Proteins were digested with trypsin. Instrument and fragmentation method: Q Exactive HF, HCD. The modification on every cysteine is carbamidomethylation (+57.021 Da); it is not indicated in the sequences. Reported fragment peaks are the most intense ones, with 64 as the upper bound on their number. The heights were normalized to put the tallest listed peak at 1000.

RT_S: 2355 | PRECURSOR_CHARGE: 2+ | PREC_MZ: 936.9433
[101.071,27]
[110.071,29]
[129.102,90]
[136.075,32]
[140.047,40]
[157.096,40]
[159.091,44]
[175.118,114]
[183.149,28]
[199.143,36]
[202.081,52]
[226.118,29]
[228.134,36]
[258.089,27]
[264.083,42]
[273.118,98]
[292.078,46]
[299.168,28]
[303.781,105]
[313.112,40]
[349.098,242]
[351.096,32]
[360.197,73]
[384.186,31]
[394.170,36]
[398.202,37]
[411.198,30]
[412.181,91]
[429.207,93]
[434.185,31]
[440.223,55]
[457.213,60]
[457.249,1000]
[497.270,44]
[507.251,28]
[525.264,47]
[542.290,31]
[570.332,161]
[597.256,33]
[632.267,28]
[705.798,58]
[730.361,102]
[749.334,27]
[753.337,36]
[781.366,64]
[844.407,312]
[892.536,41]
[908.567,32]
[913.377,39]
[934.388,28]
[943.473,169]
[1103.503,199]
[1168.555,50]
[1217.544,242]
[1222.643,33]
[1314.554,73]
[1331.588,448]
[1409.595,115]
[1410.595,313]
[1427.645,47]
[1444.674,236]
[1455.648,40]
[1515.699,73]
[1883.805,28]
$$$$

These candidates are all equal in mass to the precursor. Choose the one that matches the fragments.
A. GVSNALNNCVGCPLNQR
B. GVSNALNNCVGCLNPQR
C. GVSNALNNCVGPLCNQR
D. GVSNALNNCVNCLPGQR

Option: D; peptide: GVSNALNNCVNCLPGQR. The counts of b and y ions that match are 11 for A, 11 for B, 11 for C and 15 for D.

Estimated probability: 99%
Peak annotations: 101.071 imm Q; 129.102 a2; 157.096 b2; 175.118 y1; 202.081 int SN; 226.118 b3-18; 228.134 int LN; 273.118 int SNA; 299.168 int NAL; 360.197 y3; 411.198 b5-18; 412.181 b5-17; 429.207 b5; 440.223 y4-17; 457.249 y4; 525.264 b6-17; 542.290 b6; 570.332 y5; 730.361 y6; 844.407 y7; 913.377 b9-17; 943.473 y8; 1103.503 y9; 1217.544 y10; 1314.554 y11-17; 1331.588 y11; 1427.645 y12-17; 1444.674 y12; 1515.699 y13